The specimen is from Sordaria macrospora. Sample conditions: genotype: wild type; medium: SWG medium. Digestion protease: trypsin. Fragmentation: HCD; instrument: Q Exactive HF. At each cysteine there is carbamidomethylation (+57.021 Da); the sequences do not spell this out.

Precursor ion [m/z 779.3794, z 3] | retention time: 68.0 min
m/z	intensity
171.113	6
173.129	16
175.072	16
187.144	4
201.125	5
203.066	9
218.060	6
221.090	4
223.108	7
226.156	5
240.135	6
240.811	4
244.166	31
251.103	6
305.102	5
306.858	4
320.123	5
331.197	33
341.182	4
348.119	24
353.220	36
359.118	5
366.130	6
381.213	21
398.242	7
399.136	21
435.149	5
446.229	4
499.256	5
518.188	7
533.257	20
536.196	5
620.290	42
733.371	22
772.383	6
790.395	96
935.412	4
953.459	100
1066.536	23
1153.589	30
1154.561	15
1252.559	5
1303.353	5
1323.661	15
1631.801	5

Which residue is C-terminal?
Residue: lysine (K).

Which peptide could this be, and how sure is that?
DSYSTLSSATGLSIYGLSSDSPK - confident, 99%

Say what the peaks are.
244.166 -> y(2); 331.197 -> y(3); 446.229 -> y(4); 533.257 -> y(5); 620.290 -> y(6); 733.371 -> y(7); 790.395 -> y(8); 953.459 -> y(9); 1066.536 -> y(10); 1153.589 -> y(11); 1323.661 -> y(13); 203.066 -> b(2); 366.130 -> b(3); 226.156 -> y(2)-18; 772.383 -> y(8)-18; 348.119 -> b(3)-18; 435.149 -> b(4)-18; 536.196 -> b(5)-18; 1252.559 -> b(13)-18; 175.072 -> a(2); 171.113 -> int(GL); 173.129 -> int(LS-28); 201.125 -> int(LS); 223.108 -> int(SY-28); 251.103 -> int(SY)

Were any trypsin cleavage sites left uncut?
The peptide contains none.